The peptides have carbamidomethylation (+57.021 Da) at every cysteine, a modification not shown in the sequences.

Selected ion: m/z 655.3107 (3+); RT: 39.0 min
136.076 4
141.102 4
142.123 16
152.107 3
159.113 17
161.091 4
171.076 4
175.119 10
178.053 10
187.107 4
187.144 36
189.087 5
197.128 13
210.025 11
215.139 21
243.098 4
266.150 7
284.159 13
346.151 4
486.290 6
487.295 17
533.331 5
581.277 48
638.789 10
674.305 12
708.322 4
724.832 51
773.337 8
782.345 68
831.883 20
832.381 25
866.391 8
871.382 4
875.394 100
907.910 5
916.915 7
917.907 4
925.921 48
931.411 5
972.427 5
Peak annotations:
y1 175.119
y9++ 581.277
y10++ 638.789
y11++ 674.305
y12++ 724.832
y13++ 782.345
y14++ 831.883
y15++ 875.394
y16++ 925.921
b2 215.139
y5-NH3 708.322
y6-NH3 871.382
y7-NH3 972.427
y13-H2O++ 773.337
y15-H2O++ 866.391
y16-H2O++ 916.915
b2-H2O 197.128
b3-H2O 284.159
a2 187.144
internal-SV-CO 159.113
internal-TS-CO 161.091
internal-TS-H2O 171.076
internal-SV 187.107
internal-TS 189.087
immonium Y 136.076
y14++ isotope 832.381
Suggested sequence: ITSVDTADTATYYCARR (99%)
PTMs: only the fixed ones
Precursor mass error: -0.1 ppm
Explained intensity: 84%
Bonds covered: 9 of 16
From protein: Immunoglobulin heavy variable V8-12 (Ighv8-12, A0A0G2JDE1)
Residues: 103-119
Measured neutral mass: 1962.910 Da

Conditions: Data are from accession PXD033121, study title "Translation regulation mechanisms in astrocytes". The analysed material came from Mus musculus. Digested with trypsin. Instrument used: Q Exactive HF. Fragmentation used: HCD.